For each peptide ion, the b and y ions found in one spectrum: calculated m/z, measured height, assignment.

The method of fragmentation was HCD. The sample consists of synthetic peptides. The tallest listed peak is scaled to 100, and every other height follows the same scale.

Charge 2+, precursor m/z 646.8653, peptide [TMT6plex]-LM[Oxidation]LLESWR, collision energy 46
175.119 <100> (y1)
343.254 <68> (b1)
361.198 <15> (y2)
448.230 <43> (y3)
490.290 <14> (b2)
577.273 <7> (y4)
603.374 <11> (b3)
690.357 <6> (y5)
716.458 <4> (b4)
803.441 <9> (y6)
845.500 <2> (b5)

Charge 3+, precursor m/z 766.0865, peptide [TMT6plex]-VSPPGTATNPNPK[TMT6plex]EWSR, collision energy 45
175.119 <53> (y1)
262.151 <10> (y2)
329.239 <80> (b1)
416.271 <100> (b2)
448.230 <24> (y3)
513.323 <5> (b3)
516.295 <11> (y6++)
577.273 <11> (y4)
621.843 <10> (y8++)
667.398 <29> (b5)
768.445 <19> (b6)
815.431 <3> (y12++)
839.482 <10> (b7)
934.531 <4> (y5)
940.530 <4> (b8)
1031.583 <27> (y6)
1054.573 <6> (b9)
1145.626 <5> (y7)
1242.679 <27> (y8)
1356.722 <7> (y9)
1457.770 <5> (y10)
1783.929 <3> (y14)

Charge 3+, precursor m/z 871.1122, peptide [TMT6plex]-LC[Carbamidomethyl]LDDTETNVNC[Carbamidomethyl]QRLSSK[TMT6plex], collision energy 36
343.254 <56> (b1)
376.276 <40> (y1)
410.266 <4> (y5++)
463.308 <21> (y2)
474.295 <6> (y6++)
503.285 <36> (b2)
550.340 <41> (y3)
554.311 <5> (y7++)
611.332 <9> (y8++)
616.369 <16> (b3)
660.866 <7> (y9++)
663.424 <40> (y4)
717.888 <11> (y10++)
731.396 <59> (b4)
768.412 <37> (y11++)
832.933 <11> (y12++)
846.423 <76> (b5)
883.457 <100> (y13++)
940.970 <67> (y14++)
947.471 <19> (b6)
974.956 <13> (b14++)
998.484 <30> (y15++)
1055.026 <29> (y16++)
1075.014 <3> (b16++)
1076.513 <35> (b7)
1107.614 <6> (y7)
1118.530 <7> (b17++)
1135.041 <60> (y17++)
1177.561 <15> (b8)
1221.657 <17> (y8)
1291.604 <21> (b9)
1320.726 <5> (y9)
1390.672 <11> (b10)
1434.768 <5> (y10)
1504.715 <5> (b11)
1535.816 <6> (y11)
1765.906 <3> (y13)

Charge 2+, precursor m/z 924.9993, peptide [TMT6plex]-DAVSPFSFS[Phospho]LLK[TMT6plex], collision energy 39
345.197 <79> (b1)
376.276 <94> (y1)
416.234 <100> (b2)
489.360 <34> (y2)
515.303 <88> (b3)
602.335 <76> (b4)
602.444 <14> (y3)
846.456 <13> (b6)
916.511 <4> (y5)
933.488 <10> (b7)
1080.556 <5> (b8)

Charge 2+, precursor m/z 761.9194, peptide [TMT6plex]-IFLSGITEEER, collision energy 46
175.119 <100> (y1)
304.162 <52> (y2)
343.254 <81> (b1)
433.204 <17> (y3)
490.323 <62> (b2)
562.247 <5> (y4)
603.407 <26> (b3)
663.294 <6> (y5)
690.439 <24> (b4)
747.460 <44> (b5)
833.400 <4> (y7)
860.544 <7> (b6)
920.432 <7> (y8)
1033.516 <5> (y9)
1090.635 <1> (b8)
1180.584 <6> (y10)

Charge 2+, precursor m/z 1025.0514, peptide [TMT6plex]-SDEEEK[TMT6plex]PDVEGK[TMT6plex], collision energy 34
376.276 <12> (y1)
432.229 <30> (b2)
433.297 <81> (y2)
562.340 <19> (y3)
588.811 <14> (b6++)
615.877 <28> (y7++)
661.408 <80> (y4)
690.314 <18> (b4)
694.851 <43> (b8++)
744.919 <20> (y9++)
808.906 <21> (b10++)
809.440 <45> (y10++)
819.357 <29> (b5)
873.488 <100> (y6)
1176.615 <63> (b6)
1230.746 <13> (y7)
1388.695 <51> (b8)
1616.806 <21> (b10)

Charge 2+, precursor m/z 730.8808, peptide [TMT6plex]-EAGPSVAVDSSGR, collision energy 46
175.119 <31> (y1)
232.140 <9> (y2)
319.172 <7> (y3)
346.172 <1> (y7++)
359.213 <62> (b1)
406.204 <100> (y4)
430.250 <27> (b2)
487.271 <32> (b3)
521.231 <7> (y5)
584.324 <4> (b4)
620.300 <3> (y6)
671.356 <41> (b5)
691.337 <7> (y7)
770.425 <20> (b6)
790.405 <3> (y8)
841.462 <17> (b7)
877.437 <3> (y9)
940.530 <1> (b8)
974.490 <5> (y10)
1031.512 <6> (y11)
1055.557 <3> (b9)
1102.549 <10> (y12)

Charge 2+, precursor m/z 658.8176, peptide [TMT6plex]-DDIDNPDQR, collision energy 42
175.119 <22> (y1)
303.178 <100> (y2)
345.197 <13> (b1)
418.204 <2> (y3)
460.224 <48> (b2)
515.257 <7> (y4)
573.308 <10> (b3)
629.300 <29> (y5)
688.335 <46> (b4)
744.327 <2> (y6)
802.378 <23> (b5)
857.411 <8> (y7)
899.431 <2> (b6)
972.438 <6> (y8)
1014.458 <12> (b7)